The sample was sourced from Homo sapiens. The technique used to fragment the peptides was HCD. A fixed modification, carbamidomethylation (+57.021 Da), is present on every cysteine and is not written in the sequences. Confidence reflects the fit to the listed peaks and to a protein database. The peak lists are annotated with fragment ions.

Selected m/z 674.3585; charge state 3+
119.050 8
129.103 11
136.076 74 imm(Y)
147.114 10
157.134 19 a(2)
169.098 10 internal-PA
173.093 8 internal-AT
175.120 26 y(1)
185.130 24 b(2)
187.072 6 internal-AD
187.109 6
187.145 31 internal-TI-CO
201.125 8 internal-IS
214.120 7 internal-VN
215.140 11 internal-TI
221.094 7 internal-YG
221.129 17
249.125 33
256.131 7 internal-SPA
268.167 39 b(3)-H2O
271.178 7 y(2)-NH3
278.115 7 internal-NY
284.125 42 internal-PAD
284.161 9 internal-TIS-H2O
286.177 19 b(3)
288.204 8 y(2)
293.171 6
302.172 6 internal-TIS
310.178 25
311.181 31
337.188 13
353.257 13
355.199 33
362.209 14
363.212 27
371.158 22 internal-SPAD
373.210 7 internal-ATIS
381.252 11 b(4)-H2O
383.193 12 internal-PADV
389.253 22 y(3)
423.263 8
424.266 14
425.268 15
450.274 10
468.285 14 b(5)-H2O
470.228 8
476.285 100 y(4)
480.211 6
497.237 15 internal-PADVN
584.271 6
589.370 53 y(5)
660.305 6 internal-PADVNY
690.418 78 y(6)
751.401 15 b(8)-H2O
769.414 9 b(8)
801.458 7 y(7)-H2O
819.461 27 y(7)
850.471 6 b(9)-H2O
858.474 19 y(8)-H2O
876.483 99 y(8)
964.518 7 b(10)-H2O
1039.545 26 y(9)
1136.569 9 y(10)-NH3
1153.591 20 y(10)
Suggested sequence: IATISPADVNYGETLSTLR
Match probability: 99%
Elemental formula: C88H145N23O31 | Precursor error: +3.0 ppm | Matched intensity: 75% | Cleavages seen: 13 of 18 | From protein: Kinesin-like protein KIF16B (KIF16B, Q96L93) | Protein's organism: Homo sapiens | Observed mass: 2020.054 Da